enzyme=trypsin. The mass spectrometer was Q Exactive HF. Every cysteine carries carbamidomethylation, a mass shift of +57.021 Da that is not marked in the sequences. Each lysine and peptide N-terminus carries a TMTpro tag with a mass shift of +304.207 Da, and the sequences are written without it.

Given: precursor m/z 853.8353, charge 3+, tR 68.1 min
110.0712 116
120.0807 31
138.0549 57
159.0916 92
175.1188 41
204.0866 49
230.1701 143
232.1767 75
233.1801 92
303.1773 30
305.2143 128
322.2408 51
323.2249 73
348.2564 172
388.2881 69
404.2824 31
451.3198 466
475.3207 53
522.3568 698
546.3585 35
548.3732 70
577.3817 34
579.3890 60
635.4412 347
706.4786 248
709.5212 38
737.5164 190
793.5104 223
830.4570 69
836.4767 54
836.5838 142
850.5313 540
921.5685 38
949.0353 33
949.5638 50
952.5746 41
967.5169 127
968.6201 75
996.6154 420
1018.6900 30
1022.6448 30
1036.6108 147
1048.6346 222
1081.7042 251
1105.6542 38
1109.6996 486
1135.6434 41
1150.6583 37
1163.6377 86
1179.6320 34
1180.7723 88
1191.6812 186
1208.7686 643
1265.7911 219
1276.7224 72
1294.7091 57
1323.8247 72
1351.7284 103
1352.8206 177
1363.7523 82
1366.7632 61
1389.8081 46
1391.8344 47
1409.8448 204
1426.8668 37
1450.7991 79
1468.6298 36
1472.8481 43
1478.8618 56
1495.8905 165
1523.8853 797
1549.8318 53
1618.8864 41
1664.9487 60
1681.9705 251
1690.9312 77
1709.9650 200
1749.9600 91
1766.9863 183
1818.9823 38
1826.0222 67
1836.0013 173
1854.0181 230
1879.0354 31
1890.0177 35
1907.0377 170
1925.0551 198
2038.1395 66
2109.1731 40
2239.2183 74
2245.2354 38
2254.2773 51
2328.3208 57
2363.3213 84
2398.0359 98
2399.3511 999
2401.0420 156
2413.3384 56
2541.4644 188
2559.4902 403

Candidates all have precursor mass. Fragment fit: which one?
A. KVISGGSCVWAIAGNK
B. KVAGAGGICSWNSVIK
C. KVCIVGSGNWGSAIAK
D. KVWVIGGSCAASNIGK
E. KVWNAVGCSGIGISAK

Answer: C
Looking at matched b and y ions, we get 4 for A, 4 for B, 26 for C, 5 for D and 8 for E.

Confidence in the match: very strong
Peak identities: 451.3198: y1, 522.3568: y2, 635.4412: y3, 706.4786: y4, 793.5104: y5, 850.5313: y6, 1036.6108: y7, 1150.6583: y8, 1294.7091: y10, 1351.7284: y11, 1450.7991: y12, 737.5164: b1, 836.5838: b2, 996.6154: b3, 1109.6996: b4, 1208.7686: b5, 1265.7911: b6, 1352.8206: b7, 1409.8448: b8, 1523.8853: b9, 1709.9650: b10, 1766.9863: b11, 1854.0181: b12, 1925.0551: b13, 2038.1395: b14, 2109.1731: b15, 1391.8344: b8-H2O, 1749.9600: b11-NH3, 1836.0013: b12-H2O, 1907.0377: b13-H2O, 709.5212: a1, 968.6201: a3, 1081.7042: a4, 1180.7723: a5, 1495.8905: a9, 1681.9705: a10, 1826.0222: a12, 2559.4902: p, 159.0916: imm. W, 305.2143: tag ion